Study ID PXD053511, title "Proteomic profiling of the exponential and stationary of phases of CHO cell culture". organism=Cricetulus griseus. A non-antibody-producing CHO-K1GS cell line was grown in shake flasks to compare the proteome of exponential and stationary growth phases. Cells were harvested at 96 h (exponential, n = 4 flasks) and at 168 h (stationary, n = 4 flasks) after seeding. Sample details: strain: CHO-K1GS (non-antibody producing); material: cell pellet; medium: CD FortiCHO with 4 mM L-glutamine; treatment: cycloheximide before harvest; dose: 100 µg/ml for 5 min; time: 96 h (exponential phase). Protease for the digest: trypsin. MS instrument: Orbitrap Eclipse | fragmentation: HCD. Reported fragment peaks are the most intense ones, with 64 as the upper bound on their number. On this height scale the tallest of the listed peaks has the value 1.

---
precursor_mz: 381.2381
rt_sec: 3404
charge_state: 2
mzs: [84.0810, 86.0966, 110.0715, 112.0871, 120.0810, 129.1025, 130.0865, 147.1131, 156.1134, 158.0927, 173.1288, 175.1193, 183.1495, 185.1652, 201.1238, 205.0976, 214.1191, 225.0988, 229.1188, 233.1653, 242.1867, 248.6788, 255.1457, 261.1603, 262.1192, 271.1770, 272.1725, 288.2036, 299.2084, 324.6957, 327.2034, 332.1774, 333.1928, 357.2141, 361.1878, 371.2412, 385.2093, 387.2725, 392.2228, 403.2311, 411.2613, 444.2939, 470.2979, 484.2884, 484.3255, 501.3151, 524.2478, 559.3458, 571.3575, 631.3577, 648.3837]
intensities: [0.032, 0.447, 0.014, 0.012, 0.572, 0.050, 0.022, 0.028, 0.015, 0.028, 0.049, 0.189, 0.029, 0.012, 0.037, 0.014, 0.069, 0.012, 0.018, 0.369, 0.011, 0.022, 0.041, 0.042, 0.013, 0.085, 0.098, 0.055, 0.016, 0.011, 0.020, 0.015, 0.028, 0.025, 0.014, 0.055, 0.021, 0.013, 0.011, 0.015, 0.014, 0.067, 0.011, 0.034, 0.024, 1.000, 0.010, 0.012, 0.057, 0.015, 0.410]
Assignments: 175.12: y1 +R | 288.20: y2 +L | 387.27: y3 +V | 444.29: y4 +G | 501.32: y5 +G | 648.38: y6 +F | 324.70: y6^2 | 261.16: b2 +LF | 158.09: y1-17 | 271.18: y2-17 | 484.29: y5-17 | 631.36: y6-17 | 233.17: a2 | 205.10: internal-FG | 214.12: internal-GGV | 262.12: internal-FGG | 327.20: internal-GGVL | 361.19: internal-FGGV | 86.10: imm L/I | 112.09: imm R-17 | 120.08: imm F
Peptide: LFGGVLR, near certain
Theoretical neutral mass: 760.4596 Da | Intensity explained: 81% | Backbone bonds with an ion: 6 of 6 | Measured neutral mass: 760.462 Da | Order not shown by the fragments: none
Probable co-eluting peptide: LKDIVSLVPR [z=3] - 242.19: b2 | 272.17: y2 | 357.21: b3 | 371.24: y3 | 470.30: b4 | 484.33: y4 | 571.36: y5